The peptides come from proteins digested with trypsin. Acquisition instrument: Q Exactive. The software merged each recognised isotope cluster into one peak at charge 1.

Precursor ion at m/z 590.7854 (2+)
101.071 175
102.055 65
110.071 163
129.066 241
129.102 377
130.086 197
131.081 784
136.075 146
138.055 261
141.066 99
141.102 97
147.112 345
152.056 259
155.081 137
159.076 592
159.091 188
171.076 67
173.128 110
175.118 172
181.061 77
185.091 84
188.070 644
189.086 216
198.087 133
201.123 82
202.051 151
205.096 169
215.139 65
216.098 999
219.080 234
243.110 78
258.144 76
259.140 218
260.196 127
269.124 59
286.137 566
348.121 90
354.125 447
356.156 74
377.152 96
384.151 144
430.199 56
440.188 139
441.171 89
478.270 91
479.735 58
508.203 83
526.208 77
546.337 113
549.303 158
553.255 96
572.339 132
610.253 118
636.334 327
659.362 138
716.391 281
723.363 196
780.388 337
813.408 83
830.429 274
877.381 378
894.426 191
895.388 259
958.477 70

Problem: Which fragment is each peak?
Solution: 147.11 [y1], 260.20 [y2], 478.27 [y4], 549.30 [y5], 636.33 [y6], 723.36 [y7], 780.39 [y8], 894.43 [y9], 159.08 [b2], 216.10 [b3], 129.10 [y1-H2O], 130.09 [y1-NH3], 572.34 [y6-CH4SO], 716.39 [y8-CH4SO], 830.43 [y9-CH4SO], 141.07 [b2-H2O], 198.09 [b3-H2O], 269.12 [b4-H2O], 384.15 [b5-NH3], 440.19 [b6-H2O], 441.17 [b6-NH3], 131.08 [a2]

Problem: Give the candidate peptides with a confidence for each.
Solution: SAGANGSSAAM[+15.9949]LK
Assignment confidence: 99%
Alternative assignments: nothing close

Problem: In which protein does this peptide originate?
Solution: Protein transport protein Sec61 subunit beta (DASC09_053300, A0AAV5QSV8, Saccharomycopsis crataegensis), residues 32 to 44.

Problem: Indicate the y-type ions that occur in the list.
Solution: y1, y2, y4, y5, y6, y7, y8 and y9.

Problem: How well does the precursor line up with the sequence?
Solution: Error +0.7 ppm vs. calculated m/z 590.7850.

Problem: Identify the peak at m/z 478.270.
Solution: The identity of the m/z 478.270 peak is y4: the last 4 residues (AMLK), charge 1+.